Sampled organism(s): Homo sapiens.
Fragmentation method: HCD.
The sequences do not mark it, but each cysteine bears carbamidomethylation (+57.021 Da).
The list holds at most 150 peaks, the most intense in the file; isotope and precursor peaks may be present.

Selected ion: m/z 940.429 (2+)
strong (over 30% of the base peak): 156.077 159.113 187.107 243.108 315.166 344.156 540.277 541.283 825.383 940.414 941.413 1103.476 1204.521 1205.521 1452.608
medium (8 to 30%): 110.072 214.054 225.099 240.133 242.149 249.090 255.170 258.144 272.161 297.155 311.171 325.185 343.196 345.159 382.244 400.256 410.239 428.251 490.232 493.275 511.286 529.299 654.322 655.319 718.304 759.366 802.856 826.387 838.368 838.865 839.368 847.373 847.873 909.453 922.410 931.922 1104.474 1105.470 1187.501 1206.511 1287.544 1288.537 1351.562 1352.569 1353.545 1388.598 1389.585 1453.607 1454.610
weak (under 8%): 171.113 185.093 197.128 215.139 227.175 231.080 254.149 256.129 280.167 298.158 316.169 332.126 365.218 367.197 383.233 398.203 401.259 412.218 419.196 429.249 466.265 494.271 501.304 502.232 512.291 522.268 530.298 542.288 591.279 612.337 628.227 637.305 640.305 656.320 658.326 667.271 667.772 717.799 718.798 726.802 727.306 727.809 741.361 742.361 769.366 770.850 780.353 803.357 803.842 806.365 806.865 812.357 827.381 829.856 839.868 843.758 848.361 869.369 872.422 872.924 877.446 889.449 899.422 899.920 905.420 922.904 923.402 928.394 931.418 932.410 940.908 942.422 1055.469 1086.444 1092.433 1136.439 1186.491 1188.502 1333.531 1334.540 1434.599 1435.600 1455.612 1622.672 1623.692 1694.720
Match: SVAGLTM(+15.99)TYDGNNPVTSH (prob. 99%)
Modifications: oxidation on M7
Elemental formula: C78H122N22O30S
Calculated monoisotopic mass: 1878.8418 Da
Intensity explained: 74%
Bonds covered: 13 of 17
Organism: Homo sapiens
Neutral mass: 1878.843 Da
Residues whose order the peaks leave open: S1-V2, Y9-D10, G11-N12, P14-V15
Annotation:
* 110.072 = immonium H
* 156.077 = y1
* 159.113 = a2
* 171.113 = int(VA)
* 187.107 = b2
* 197.128 = int(PV)
* 215.139 = int(LT)
* 225.099 = y2-18
* 231.080 = int(TM(+15.99)-18)
* 240.133 = b3-18
* 242.149 = int(AGL)
* 243.108 = y2
* 249.090 = int(TM(+15.99))
* 254.149 = int(GLT-18)
* 258.144 = b3
* 272.161 = int(GLT)
* 297.155 = b4-18
* 298.158 = b4-18 isotope
* 311.171 = int(NPV)
* 315.166 = b4
* 316.169 = b4 isotope
* 343.196 = int(AGLT)
* 344.156 = y3
* 345.159 = y3 isotope
* 400.256 = a5
* 401.259 = a5 isotope
* 410.239 = b5-18
* 412.218 = int(NPVT)
* 419.196 = int(GLTM(+15.99))
* 428.251 = b5
* 501.304 = a6
* 511.286 = b6-18
* 512.291 = b6-18 isotope
* 522.268 = y5-18
* 529.299 = b6
* 530.298 = b6 isotope
* 540.277 = y5
* 541.283 = y5 isotope
* 542.288 = y5 2nd isotope
* 612.337 = b7-64
* 654.322 = y6
* 658.326 = b7-18
* 667.271 = y12-18^2+
* 667.772 = y12-18^2+ isotope
* 717.799 = y13-18^2+
* 726.802 = y13^2+
* 727.306 = y13^2+ isotope
* 727.809 = y13^2+ 2nd isotope
* 759.366 = b8-18
* 802.856 = y15-18^2+
* 803.357 = y15-18^2+ isotope
* 825.383 = y8
* 826.387 = y8 isotope
* 838.368 = y16-18^2+
* 838.865 = y16-17^2+
* 839.368 = y16-17^2+ isotope
* 839.868 = y16-17^2+ 2nd isotope
* 847.373 = y16^2+
* 847.873 = y16^2+ isotope
* 931.418 = precursor-18^2+
* 931.922 = precursor-18^2+ isotope
* 1055.469 = b10
* 1086.444 = y10-17
* 1103.476 = y10
* 1104.474 = y10 isotope
* 1105.470 = y10 2nd isotope
* 1187.501 = y11-17
* 1188.502 = y11-17 isotope
* 1204.521 = y11
* 1205.521 = y11 isotope
* 1334.540 = y12-17
* 1351.562 = y12
* 1352.569 = y12 isotope
* 1388.598 = y13-64
* 1434.599 = y13-18
* 1435.600 = y13-18 isotope
* 1452.608 = y13
* 1453.607 = y13 isotope
* 1454.610 = y13 2nd isotope
* 1455.612 = y13 3rd isotope